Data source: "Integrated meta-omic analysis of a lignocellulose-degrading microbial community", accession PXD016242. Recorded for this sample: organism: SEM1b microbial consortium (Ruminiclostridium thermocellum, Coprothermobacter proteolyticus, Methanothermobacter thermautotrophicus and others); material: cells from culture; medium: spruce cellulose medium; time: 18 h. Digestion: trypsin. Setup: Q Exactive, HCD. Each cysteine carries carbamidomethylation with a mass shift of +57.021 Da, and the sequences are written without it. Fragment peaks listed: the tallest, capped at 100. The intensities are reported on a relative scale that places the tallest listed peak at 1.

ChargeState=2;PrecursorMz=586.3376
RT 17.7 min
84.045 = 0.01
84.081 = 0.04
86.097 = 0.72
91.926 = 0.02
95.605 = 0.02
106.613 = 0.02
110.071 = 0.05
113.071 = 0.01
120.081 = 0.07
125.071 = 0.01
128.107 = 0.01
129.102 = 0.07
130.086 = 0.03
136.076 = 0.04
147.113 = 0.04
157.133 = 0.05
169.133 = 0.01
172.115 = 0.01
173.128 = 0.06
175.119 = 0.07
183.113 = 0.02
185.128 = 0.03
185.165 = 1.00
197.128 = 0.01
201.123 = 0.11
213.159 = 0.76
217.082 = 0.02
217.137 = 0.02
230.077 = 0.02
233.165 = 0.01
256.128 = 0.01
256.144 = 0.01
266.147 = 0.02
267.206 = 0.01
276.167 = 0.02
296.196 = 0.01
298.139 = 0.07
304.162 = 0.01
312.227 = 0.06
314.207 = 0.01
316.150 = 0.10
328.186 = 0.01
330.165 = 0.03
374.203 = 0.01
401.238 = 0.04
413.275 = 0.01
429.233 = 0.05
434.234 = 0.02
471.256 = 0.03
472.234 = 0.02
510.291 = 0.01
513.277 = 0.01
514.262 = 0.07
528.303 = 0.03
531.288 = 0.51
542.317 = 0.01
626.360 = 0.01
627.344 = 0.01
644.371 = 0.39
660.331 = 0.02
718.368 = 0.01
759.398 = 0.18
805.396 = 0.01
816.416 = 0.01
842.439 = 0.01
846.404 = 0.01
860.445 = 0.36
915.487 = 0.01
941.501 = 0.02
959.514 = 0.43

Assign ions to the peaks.
175.119: y1, 276.167: y2, 434.234: y4, 531.288: y5, 266.147: y5²⁺, 644.371: y6, 759.398: y7, 860.445: y8, 959.514: y9, 213.159: b2, 312.227: b3, 413.275: b4, 528.303: b5, 513.277: y5-H2O, 514.262: y5-NH3, 626.360: y6-H2O, 627.344: y6-NH3, 842.439: y8-H2O, 941.501: y9-H2O, 471.256: y9-H2O²⁺, 510.291: b5-H2O, 185.165: a2, 173.128: internal VT-CO, 183.113: internal VT-H2O, 201.123: internal VT, 217.082: internal TD, 256.128: internal PGT, 296.196: internal IVT-H2O, 298.139: internal VTD-H2O, 314.207: internal IVT, 316.150: internal VTD, 330.165: internal TDI, 429.233: internal IVTD, 86.097: imm L/I

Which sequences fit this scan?
VIVTDIPGTTR (confidence 99%)

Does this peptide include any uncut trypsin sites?
The peptide contains none.